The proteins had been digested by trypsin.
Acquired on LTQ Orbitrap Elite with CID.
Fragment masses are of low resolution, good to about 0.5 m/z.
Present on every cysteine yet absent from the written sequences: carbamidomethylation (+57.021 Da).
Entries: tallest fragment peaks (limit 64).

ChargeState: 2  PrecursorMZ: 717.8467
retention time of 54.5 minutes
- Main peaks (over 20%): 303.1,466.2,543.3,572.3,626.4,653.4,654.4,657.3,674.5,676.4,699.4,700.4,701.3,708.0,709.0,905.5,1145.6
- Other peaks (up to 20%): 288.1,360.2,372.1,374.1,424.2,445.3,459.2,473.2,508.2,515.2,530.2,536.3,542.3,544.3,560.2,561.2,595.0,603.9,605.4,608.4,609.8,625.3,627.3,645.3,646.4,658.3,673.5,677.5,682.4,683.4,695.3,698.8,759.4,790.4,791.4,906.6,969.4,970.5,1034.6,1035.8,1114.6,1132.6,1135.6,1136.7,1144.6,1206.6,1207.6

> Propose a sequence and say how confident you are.
VEATEDNPLYAGR, 0.99

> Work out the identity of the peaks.
y_6 = 676.4 | y_4 = 466.2 | y_8 = 905.5 | precursor-H2O^2 = 709.0 | y_3 = 303.1 | y_11^2 = 603.9 | y_10 = 1135.6 | y_11 = 1206.6 | y_7 = 790.4 | y_9 = 1034.6 | y_6 isotope = 677.5 | y_11 isotope = 1207.6 | b_10 = 1132.6 | y_10 isotope = 1136.7 | b_9 = 969.4 | y_8 isotope = 906.6 | b_6 = 645.3 | y_7 isotope = 791.4 | b_5 = 530.2 | b_7 = 759.4 | b_10-H2O = 1114.6 | b_9 isotope = 970.5

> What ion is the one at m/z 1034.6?
The ion observed at m/z 1034.6 is y_9. It represents the last 9 residues (EDNPLYAGR), charge 1+.

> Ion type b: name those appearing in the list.
b5, b6, b7, b9 and b10.